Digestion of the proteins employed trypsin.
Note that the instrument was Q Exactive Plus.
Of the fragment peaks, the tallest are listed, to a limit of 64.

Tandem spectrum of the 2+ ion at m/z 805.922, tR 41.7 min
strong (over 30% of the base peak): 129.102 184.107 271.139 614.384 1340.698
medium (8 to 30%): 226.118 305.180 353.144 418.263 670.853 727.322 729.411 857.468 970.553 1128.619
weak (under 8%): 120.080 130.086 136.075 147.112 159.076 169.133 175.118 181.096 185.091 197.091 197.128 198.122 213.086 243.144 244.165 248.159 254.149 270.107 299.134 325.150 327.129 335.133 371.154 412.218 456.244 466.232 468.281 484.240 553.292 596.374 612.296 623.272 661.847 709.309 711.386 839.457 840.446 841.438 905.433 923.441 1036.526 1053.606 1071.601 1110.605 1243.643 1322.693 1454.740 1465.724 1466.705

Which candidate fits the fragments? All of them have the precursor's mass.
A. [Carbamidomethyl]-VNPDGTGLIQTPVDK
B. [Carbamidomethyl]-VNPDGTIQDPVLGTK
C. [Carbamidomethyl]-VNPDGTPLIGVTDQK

(B)
Count of matched b and y ions: 9 for A, 15 for B and 9 for C.

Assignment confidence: 85%
Ion assignments:
| m/z | ion |
|---|---|
| 147.11 | y1 |
| 248.16 | y2 |
| 305.18 | y3 |
| 418.26 | y4 |
| 614.38 | y6 |
| 729.41 | y7 |
| 857.47 | y8 |
| 970.55 | y9 |
| 1071.60 | y10 |
| 1128.62 | y11 |
| 1243.64 | y12 |
| 1340.70 | y13 |
| 670.85 | y13++ |
| 1454.74 | y14 |
| 271.14 | b2 |
| 130.09 | y1-NH3 |
| 596.37 | y6-H2O |
| 839.46 | y8-H2O |
| 840.45 | y8-NH3 |
| 1110.61 | y11-H2O |
| 1322.69 | y13-H2O |
| 661.85 | y13-H2O++ |
| 623.27 | b6-H2O |
| 129.10 | a1 |
| 243.14 | a2 |
| 159.08 | internal GT |
| 169.13 | internal PV-CO |
| 185.09 | internal PD-CO |
| 197.13 | internal PV |
| 213.09 | internal PD |
| 270.11 | internal PDG |
| 327.13 | internal NPD |
| 371.15 | internal PDGT |
| 468.28 | internal PVLGT |
| 484.24 | internal PDGTI |
| 612.30 | internal PDGTIQ |